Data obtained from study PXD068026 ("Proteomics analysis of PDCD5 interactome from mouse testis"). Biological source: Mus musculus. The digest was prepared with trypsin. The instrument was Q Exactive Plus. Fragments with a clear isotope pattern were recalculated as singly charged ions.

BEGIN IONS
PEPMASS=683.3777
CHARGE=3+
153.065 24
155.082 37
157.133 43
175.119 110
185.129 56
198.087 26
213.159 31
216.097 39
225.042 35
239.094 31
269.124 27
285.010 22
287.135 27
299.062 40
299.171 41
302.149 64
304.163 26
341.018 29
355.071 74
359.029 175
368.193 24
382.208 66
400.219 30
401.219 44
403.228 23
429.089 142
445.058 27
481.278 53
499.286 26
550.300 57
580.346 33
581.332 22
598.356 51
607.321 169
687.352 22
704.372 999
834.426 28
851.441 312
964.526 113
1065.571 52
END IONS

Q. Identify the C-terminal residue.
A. R = arginine.

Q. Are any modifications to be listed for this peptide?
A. No modification to report.

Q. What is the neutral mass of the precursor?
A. That works out to 2047.111 Da: (m/z − 1.00728) × 3.

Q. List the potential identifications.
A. LANTVVLAGGSTLFPGFVER [near certain, 99%]

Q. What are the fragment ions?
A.
ion	m/z
y1 +R	175.119
y2 +E	304.163
y3 +V	403.228
y4 +F	550.300
y5 +G	607.321
y6 +P	704.372
y7 +F	851.441
y8 +L	964.526
y9 +T	1065.571
b2 +LA	185.129
b3 +N	299.171
b4 +T	400.219
b5 +V	499.286
b6 +V	598.356
y2-NH3	287.135
y6-NH3	687.352
b4-H2O	382.208
b5-H2O	481.278
b6-H2O	580.346
b6-NH3	581.332
a2	157.133
internal-PG	155.082
internal-NT-H2O	198.087
internal-VL	213.159
internal-NT	216.097
internal-FPG	302.149
internal-PGFV	401.219